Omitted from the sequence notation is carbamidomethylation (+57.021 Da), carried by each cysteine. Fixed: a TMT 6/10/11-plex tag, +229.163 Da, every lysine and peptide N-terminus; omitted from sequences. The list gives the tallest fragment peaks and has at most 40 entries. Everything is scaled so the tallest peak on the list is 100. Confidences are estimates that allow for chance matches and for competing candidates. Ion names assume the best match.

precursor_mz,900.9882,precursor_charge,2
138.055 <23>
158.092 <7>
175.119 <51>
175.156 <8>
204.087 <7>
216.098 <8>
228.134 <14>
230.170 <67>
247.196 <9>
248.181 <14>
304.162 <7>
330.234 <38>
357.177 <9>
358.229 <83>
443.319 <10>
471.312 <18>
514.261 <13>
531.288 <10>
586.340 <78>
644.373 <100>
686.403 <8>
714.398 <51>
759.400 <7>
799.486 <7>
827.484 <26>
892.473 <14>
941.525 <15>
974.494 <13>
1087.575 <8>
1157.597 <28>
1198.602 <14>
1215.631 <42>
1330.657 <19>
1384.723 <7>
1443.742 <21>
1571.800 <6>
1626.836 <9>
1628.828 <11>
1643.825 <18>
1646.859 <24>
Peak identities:
158.092 → y1-17
175.119 → y1
216.098 → internal-NT
228.134 → internal-IN
230.170 → tag ion
304.162 → y2
330.234 → a1
357.177 → internal-IDQ
358.229 → b1
443.319 → a2
471.312 → b2
514.261 → y4-17
531.288 → y4
586.340 → b3
644.373 → y5
686.403 → a4
714.398 → b4
759.400 → y6
799.486 → a5
827.484 → b5
892.473 → p-17^2
941.525 → b6
974.494 → y8
1087.575 → y9
1157.597 → b8
1198.602 → y10-17
1215.631 → y10
1330.657 → y11
1384.723 → b10
1443.742 → y12
Best hit: QIDQINTDLNLER (99%)
Modifications: only the fixed ones
Precursor mass error: +2.1 ppm
Intensity explained: 86%
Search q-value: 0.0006
Protein match: Myosin-9 (MYH9, P35579)
Species: Homo sapiens
Precursor neutral mass: 1799.962 Da
Order not shown by the fragments: none

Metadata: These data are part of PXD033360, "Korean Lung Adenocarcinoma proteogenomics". Taxon: Homo sapiens. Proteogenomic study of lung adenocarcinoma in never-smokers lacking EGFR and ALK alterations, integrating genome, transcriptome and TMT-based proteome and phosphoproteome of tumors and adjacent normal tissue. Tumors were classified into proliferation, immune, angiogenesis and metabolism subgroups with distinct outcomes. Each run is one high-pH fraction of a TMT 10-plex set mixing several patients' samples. Experimental condition: material: lung tissue; clinical group: never-smoker lung adenocarcinoma without EGFR or ALK alteration; extract: tryptic peptides, high-pH reversed-phase fraction, global proteome; fraction: 2. Proteins were cut into peptides with trypsin. Spectra were acquired by HCD fragmentation; the instrument was Q Exactive.